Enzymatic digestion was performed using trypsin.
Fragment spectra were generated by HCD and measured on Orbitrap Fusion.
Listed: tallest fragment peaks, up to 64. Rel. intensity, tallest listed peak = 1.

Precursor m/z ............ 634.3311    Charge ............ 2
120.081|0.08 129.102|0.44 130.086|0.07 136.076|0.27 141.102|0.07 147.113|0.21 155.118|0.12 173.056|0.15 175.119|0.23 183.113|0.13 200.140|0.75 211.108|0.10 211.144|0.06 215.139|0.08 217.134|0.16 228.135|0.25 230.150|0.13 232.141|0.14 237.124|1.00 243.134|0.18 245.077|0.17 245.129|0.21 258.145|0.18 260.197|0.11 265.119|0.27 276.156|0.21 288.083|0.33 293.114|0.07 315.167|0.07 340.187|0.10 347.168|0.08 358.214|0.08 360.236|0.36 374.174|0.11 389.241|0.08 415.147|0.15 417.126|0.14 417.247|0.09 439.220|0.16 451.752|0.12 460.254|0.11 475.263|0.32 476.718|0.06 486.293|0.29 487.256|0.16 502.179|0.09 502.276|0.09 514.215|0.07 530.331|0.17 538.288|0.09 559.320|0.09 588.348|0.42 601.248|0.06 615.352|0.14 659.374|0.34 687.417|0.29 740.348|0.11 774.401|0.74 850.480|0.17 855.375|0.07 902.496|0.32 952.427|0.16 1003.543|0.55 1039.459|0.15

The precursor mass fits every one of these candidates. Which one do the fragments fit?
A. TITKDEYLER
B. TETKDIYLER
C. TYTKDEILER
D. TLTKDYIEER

Answer C: TYTKDEILER.

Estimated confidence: secure
Matched peaks: 175.119 [y1], 417.247 [y3], 530.331 [y4], 659.374 [y5], 774.401 [y6], 902.496 [y7], 451.752 [y7(2+)], 1003.543 [y8], 502.276 [y8(2+)], 265.119 [b2], 237.124 [a2], 136.076 [imm Y]
Probable co-eluting peptide: NISPDSDVYEK [z=2] - 147.113 [y1], 228.135 [b2], 276.156 [y2], 315.167 [b3], 439.220 [y3], 538.288 [y4], 740.348 [y6], 855.375 [y7], 952.427 [y8], 1039.459 [y9]